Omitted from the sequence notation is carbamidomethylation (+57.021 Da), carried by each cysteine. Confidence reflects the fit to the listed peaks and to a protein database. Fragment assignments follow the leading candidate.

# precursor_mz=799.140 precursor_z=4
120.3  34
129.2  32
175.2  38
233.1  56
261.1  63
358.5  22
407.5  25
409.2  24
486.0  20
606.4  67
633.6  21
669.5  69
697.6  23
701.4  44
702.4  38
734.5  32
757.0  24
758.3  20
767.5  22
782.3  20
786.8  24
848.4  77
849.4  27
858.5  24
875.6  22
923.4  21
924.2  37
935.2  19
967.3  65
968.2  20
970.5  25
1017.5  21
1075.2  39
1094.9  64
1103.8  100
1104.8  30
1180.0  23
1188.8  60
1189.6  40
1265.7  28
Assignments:
m/z 1103.8: y20(2+)
m/z 848.4: y7
m/z 606.4: y5
m/z 967.3: y17(2+)
m/z 261.1: b2
m/z 1188.8: y22(2+)
m/z 233.1: a2
m/z 701.4: b7-H2O
m/z 1075.2: y19(2+)
m/z 175.2: y1
m/z 120.3: imm(F)
m/z 734.5: y6
m/z 849.4: y7+i
m/z 757.0: y13(2+)
m/z 858.5: b9-NH3
m/z 875.6: b9
m/z 1017.5: y18(2+)
m/z 923.4: y16(2+)
Peptide call: LFATANTVGLGDTSGLYHGTQQINQGQMDR (prob. 90%)
Theoretical neutral mass: 3192.5258 Da
Share of listed intensity explained: 56%
Cleavages seen: 13 of 29
Source protein: Cobaltochelatase subunit CobS (cobS, A0A1S1NV46)
Taxon: Methylorubrum extorquens
Observed mass: 3192.531 Da
Residues the ladder does not order: L1-F2, A3-V8, G15-Y17, H18-I23, G26-D29

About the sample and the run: In terms of species, the sample is from Methylorubrum extorquens PA1. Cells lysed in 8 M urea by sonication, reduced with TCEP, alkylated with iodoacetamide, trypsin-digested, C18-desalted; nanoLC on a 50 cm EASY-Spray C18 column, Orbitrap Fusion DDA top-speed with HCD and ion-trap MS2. The sample: strain: PA1; material: bacterial cells. Enzyme: trypsin. Instrument: Orbitrap Fusion (fragmentation by HCD). Fragment masses are of low resolution, good to about 0.5 m/z.